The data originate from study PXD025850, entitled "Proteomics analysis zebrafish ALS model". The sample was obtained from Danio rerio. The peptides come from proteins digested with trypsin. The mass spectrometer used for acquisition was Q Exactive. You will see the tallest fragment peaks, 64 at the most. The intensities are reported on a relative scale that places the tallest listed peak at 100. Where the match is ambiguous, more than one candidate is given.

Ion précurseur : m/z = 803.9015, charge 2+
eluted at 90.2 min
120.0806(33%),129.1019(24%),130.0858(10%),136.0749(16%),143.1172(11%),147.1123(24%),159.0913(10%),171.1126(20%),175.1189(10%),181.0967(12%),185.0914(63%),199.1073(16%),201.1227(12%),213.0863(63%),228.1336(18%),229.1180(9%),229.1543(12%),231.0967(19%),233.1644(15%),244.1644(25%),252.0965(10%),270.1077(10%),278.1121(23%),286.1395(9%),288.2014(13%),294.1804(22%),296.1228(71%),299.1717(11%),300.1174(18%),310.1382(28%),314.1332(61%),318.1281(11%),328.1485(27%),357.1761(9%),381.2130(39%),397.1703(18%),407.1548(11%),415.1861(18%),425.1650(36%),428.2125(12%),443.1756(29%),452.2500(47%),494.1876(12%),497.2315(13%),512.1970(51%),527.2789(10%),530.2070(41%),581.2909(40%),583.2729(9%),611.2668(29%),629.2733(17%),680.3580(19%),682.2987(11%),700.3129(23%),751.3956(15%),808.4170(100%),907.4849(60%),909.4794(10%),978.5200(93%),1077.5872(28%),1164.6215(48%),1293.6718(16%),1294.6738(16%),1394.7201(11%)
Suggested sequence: DPTESVAVGAVEASFK (confident)
Modifications: none | Molecular formula: C70H111N17O26 | Monoisotopic mass: 1605.7886 Da | Cleavages seen: 14 of 15 | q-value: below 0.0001 | Source protein: Pyruvate kinase (pkmb, A0A8M2BA79) | Species: Danio rerio | Precursor neutral mass: 1605.788 Da | Residues the ladder does not order: D1-P2
Fragment annotation:
120.0806(33%) imm. F,129.1019(24%) y1-H2O,130.0858(10%) y1-NH3,136.0749(16%) ?,143.1172(11%) internal VA-CO,147.1123(24%) y1,159.0913(10%) ?,171.1126(20%) internal VA,175.1189(10%) ?,181.0967(12%) internal PT-H2O,185.0914(63%) a2,199.1073(16%) internal PT,201.1227(12%) internal VE-CO,213.0863(63%) b2,228.1336(18%) internal AVG,229.1180(9%) internal VE,229.1543(12%) ?,231.0967(19%) internal TE,233.1644(15%) ?,244.1644(25%) ?,252.0965(10%) ?,270.1077(10%) ?,278.1121(23%) ?,286.1395(9%) a3,288.2014(13%) ?,294.1804(22%) y2,296.1228(71%) b3-H2O,299.1717(11%) internal AVGA,300.1174(18%) internal TES-H2O,310.1382(28%) internal PTE-H2O,314.1332(61%) b3,318.1281(11%) internal TES,328.1485(27%) internal PTE,357.1761(9%) internal GAVE,381.2130(39%) y3,397.1703(18%) ?,407.1548(11%) ?,415.1861(18%) ?,425.1650(36%) b4-H2O,428.2125(12%) ?,443.1756(29%) b4,452.2500(47%) y4,494.1876(12%) ?,497.2315(13%) ?,512.1970(51%) b5-H2O,527.2789(10%) ?,530.2070(41%) b5,581.2909(40%) y5,583.2729(9%) ?,611.2668(29%) b6-H2O,629.2733(17%) b6,680.3580(19%) y6,682.2987(11%) b7-H2O,700.3129(23%) b7,751.3956(15%) y7,808.4170(100%) y8,907.4849(60%) y9,909.4794(10%) ?,978.5200(93%) y10,1077.5872(28%) y11,1164.6215(48%) y12,1293.6718(16%) y13,1294.6738(16%) y13+i,1394.7201(11%) y14